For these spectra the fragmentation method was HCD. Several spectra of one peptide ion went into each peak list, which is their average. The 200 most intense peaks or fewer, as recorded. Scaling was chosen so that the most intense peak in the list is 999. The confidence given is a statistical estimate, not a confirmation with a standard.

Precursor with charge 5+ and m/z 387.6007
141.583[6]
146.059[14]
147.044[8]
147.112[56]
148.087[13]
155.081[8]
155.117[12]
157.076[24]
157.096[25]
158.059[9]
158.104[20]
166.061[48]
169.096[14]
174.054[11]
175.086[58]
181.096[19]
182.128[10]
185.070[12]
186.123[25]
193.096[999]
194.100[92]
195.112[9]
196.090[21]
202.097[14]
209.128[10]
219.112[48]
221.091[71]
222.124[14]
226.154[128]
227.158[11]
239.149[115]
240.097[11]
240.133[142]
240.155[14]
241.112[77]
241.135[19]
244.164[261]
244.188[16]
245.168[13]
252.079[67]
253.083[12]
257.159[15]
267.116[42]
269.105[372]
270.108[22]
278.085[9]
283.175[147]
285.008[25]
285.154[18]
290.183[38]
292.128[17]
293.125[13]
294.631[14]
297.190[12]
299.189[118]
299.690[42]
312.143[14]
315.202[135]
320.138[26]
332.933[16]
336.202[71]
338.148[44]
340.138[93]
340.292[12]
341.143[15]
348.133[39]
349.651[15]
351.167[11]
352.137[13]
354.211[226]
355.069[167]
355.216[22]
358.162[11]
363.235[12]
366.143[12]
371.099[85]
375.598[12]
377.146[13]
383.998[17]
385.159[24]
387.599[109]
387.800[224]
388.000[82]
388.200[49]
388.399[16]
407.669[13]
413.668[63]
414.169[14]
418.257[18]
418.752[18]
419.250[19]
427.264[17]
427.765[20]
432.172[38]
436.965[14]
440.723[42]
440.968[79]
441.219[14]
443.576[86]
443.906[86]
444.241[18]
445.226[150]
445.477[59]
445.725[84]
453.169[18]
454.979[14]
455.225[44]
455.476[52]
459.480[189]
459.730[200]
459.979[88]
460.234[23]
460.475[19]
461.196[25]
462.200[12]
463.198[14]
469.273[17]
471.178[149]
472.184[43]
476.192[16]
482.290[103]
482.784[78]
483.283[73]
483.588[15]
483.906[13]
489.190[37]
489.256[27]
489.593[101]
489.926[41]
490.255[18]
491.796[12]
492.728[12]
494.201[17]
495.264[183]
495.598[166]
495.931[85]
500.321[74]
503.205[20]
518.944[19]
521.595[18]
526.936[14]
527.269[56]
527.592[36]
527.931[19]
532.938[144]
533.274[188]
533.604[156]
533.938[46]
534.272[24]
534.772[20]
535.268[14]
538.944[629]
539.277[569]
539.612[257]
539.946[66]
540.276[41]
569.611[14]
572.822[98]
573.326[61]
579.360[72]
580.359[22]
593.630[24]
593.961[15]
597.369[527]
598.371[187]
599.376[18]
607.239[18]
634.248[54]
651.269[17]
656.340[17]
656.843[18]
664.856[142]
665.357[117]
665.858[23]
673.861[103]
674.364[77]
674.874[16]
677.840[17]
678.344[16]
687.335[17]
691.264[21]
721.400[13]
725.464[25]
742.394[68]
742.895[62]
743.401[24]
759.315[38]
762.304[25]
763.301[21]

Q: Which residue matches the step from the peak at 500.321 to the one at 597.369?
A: The distance between the peaks is 97.048, which fits the residue mass of proline (P), 97.053.

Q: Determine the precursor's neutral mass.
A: 1932.967 Da. Working: subtract the proton mass 1.00728 from the m/z, then multiply by 5.

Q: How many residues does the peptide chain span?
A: It has 16 residues.

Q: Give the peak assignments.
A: 147.112 y1 +K; 244.164 y2 +P; 315.202 y3 +A; 158.104 y3^2+; 500.321 y5 +GK; 597.369 y6 +P; 299.189 y6^2+; 725.464 y7 +K; 363.235 y7^2+; 427.264 y8^2+ +Q; 572.822 y10^2+ +YQ; 673.861 y11^2+ +W[Oxidation]; 742.394 y12^2+ +H; 495.264 y12^3+; 538.944 y13^3+ +M; 157.096 b2 +VG; 294.631 b5^2+ +YMH; 226.154 y2-H2O; 297.190 y3-H2O; 418.752 y8-NH3^2+; 482.784 y9-NH3^2+; 383.998 p-H2O^5+; 387.599 p^5+; 257.159 internal-GKA; 283.175 internal-KPG; 352.137 internal-GYM; 354.211 internal-QKP; 432.172 internal-YMH; 471.178 internal-MHW[Oxidation]; 489.190 internal-GYMH; 494.201 internal-W[Oxidation]YQ; 503.205 internal-HW[Oxidation]Y; 634.248 internal-YMHW[Oxidation]; 227.158 y2-H2O isotope; 245.168 y2 isotope; 299.690 y6^2+ isotope; 355.216 internal-QKP isotope; 387.800 p^5+ isotope; 388.000 p^5+ 2nd isotope; 388.200 p^5+ 3rd isotope; 419.250 y8-NH3^2+ isotope; 472.184 internal-MHW[Oxidation] isotope; 483.283 y9-NH3^2+ isotope; 495.598 y12^3+ isotope; 495.931 y12^3+ 2nd isotope; 539.277 y13^3+ isotope; 539.612 y13^3+ 2nd isotope; 539.946 y13^3+ 3rd isotope; 573.326 y10^2+ isotope; 598.371 y6 isotope; 599.376 y6 2nd isotope; 674.364 y11^2+ isotope; 674.874 y11^2+ 2nd isotope; 742.895 y12^2+ isotope; 743.401 y12^2+ 2nd isotope

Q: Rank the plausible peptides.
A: VGYMHW[Oxidation]YQQKPGKAPK
Match probability: 0.85
Alternative assignments: VGYM[Oxidation]HWYQQKPGKAPK (0.05); VGYMH[Oxidation]WYQQKPGKAPK (0.05)

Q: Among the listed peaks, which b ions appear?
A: b2 and b5.